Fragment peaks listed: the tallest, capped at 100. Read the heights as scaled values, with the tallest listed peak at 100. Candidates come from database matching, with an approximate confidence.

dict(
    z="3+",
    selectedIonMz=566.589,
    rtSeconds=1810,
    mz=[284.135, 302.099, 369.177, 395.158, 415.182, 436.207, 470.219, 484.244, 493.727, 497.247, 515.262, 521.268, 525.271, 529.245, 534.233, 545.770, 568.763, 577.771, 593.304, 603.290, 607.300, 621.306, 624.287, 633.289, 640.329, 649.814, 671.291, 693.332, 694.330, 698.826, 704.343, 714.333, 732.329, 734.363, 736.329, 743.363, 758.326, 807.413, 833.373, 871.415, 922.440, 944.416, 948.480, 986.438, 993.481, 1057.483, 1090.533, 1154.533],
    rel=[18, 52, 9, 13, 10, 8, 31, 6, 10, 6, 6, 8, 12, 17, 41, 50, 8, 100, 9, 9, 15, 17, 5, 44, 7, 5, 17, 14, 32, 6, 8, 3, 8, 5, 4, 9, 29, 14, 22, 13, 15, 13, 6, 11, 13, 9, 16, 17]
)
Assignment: DDALEPADLSHPDM[+15.9949]R 0.99
PTMs: oxidation on M14
Intensity explained: 70%
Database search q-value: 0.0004
Interpreted peaks:
302.099	b3
415.182	b4
436.207	y7(2+)
484.244	PADLS internal
493.727	y8(2+)
529.245	y9(2+)
534.233	y4
545.770	y10-CH4SO(2+)
568.763	y10-H2O(2+)
577.771	y10(2+)
607.300	y5-CH4SO
633.289	y11-H2O(2+)
671.291	y5
694.330	y6-CH4SO
698.826	y12(2+)
734.363	y13(2+)
758.326	y6
807.413	y7-CH4SO
871.415	y7
922.440	y8-CH4SO
986.438	y8
993.481	y9-CH4SO
1057.483	y9
1090.533	y10-CH4SO
1154.533	y10

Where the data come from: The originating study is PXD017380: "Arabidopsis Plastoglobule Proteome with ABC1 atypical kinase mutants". Sample: Arabidopsis thaliana. Protein digestion was performed with trypsin. The spectra were recorded on Q Exactive.